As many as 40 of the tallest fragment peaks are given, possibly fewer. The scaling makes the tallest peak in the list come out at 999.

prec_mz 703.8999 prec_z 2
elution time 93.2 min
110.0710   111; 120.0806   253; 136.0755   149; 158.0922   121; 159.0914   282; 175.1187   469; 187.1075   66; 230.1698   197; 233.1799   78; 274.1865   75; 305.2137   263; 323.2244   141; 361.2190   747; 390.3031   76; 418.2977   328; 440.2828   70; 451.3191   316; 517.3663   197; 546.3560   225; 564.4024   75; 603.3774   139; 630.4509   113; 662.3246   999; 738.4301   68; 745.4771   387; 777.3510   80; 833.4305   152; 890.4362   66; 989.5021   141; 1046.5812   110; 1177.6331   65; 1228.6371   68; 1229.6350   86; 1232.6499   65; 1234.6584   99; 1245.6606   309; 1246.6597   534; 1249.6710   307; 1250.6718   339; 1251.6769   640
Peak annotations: y1 (175.1187) | y2 (274.1865) | y3 (361.2190) | y5 (662.3246) | y6 (777.3510) | y7 (890.4362) | y8 (989.5021) | b1 (418.2977) | b2 (517.3663) | b3 (630.4509) | b4 (745.4771) | b6 (1046.5812) | y1-NH3 (158.0922) | a1 (390.3031) | internal-SV (187.1075) | Imm-W (159.0914) | whole tag (305.2137)
Rank 1: [TMTpro]-LVLDWDSVR
Reliability: 99%
Runners-up: none
Modifications: a TMTpro tag on the N-terminus
Chemical formula: C58[13C]7H104N14[15N]2O18
Monoisotopic mass: 1405.7890 Da
Error: -2.7 ppm
From protein: Rho GTPase-activating protein 17 (ARHGAP17, Q68EM7)
Organism: Homo sapiens
Order not fixed by the main ion series: W5-D6

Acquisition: Material from Homo sapiens was analysed. Proteolysis: trypsin. Peptides were fragmented with HCD and the spectra were recorded on Orbitrap Exploris 480.